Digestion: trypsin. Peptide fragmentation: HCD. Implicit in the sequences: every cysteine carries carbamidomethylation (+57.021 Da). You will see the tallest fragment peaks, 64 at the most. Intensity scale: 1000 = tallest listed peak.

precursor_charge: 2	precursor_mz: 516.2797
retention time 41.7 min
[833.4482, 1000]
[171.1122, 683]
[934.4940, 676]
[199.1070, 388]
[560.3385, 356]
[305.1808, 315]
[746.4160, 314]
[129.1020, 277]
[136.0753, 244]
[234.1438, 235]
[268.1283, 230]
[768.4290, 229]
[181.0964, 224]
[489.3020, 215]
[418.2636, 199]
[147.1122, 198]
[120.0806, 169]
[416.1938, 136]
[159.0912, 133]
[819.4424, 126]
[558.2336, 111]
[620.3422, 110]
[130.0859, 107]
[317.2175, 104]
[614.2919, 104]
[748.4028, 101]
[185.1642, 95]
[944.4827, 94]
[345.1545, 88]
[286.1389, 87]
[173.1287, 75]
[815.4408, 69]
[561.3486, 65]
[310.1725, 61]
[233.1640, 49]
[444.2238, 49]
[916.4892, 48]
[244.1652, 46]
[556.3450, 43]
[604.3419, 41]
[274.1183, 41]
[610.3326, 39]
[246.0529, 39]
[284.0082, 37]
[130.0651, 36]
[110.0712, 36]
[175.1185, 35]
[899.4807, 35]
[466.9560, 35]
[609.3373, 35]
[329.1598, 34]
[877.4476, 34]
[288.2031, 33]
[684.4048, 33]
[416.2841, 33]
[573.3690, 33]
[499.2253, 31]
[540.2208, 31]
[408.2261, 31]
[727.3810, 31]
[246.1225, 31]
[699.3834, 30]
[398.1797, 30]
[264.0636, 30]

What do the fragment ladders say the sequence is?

In neutral form, the 2+ precursor at m/z 516.2797 has a mass of 1030.545 Da.

The y ions, taken from the C-terminus, build up from water plus a proton (19.018):
y1 147.1122: +128.0944 = K
y2 234.1438: +87.0316 = S
y3 305.1808: +71.0370 = A
y4 418.2636: +113.0828 = L/I
y5 489.3020: +71.0384 = A
y6 560.3385: +71.0365 = A
y7 746.4160: +186.0775 = W
y8 833.4482: +87.0322 = S
y9 934.4940: +101.0458 = T
From the last y ion up to MH+: 97.06 = P

b ions, from the N-terminus, starting at a proton (1.007):
b2 199.1070: +198.0997 = a gap that may be P + T (this step gives no order)
b3 286.1389: +87.0319 = S
b? 614.2919: +328.1530 = a gap, not read here
b? 727.3810: +113.0891 = L/I
End of the b ladder to MH+ - H2O: 286.16 = a gap, not read here

PTSWAAIASK is the matched peptide, and its calculated mass is 1030.545 Da. The steps do not tell L from I, so the letters chosen there are not shown by the ladders.

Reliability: 99%
Peak assignments:
129.1020,y1-H2O
130.0859,y1-NH3
147.1122,y1
159.0912,W immonium
171.1122,a2
181.0964,b2-H2O
199.1070,b2
234.1438,y2
246.1225,internal SW-CO
268.1283,b3-H2O
274.1183,internal SW
286.1389,b3
305.1808,y3
329.1598,internal WAA
345.1545,internal SWA
408.2261,y8-H2O++
416.1938,internal SWAA
418.2636,y4
489.3020,y5
560.3385,y6
614.2919,b6
699.3834,a7
727.3810,b7
746.4160,y7
815.4408,y8-H2O
833.4482,y8
916.4892,y9-H2O
934.4940,y9